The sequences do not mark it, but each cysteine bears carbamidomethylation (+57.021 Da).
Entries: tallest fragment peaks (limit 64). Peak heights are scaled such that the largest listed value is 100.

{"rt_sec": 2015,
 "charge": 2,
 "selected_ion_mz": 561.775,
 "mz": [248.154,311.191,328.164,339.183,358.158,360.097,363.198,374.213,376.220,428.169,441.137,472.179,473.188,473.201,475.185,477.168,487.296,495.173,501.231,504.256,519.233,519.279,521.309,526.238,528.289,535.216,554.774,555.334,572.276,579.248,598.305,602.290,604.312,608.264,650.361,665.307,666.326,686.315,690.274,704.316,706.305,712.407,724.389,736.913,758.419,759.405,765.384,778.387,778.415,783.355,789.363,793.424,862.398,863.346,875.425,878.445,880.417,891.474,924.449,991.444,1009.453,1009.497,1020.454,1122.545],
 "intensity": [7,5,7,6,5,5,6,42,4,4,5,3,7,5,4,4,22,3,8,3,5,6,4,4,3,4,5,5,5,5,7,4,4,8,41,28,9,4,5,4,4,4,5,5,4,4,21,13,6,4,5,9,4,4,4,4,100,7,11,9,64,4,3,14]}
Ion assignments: 374.213 [y4] | 487.296 [y5] | 650.361 [y6] | 765.384 [y7] | 880.417 [y8] | 1009.453 [y9] | 358.158 [b3] | 473.188 [b4] | 862.398 [y8-H2O] | 991.444 [y9-H2O]
Best candidate: IEDDYLAAGR 99%
Modified residues: none
Formula: C48H75N13O18
Calculated mass: 1121.5353 Da
Share of listed intensity explained: 50%
Bonds covered: 6 of 9
Protein match: Uncharacterized protein (SAMN05444388_10328, A0A1M5KDT6)
Species: Flavobacterium johnsoniae
Neutral mass: 1121.535 Da

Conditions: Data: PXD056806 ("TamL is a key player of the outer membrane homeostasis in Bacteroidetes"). Source species: Flavobacterium johnsoniae. Experimental condition: medium: CYE medium. Protease used: trypsin. MS/MS acquired on timsTOF Pro.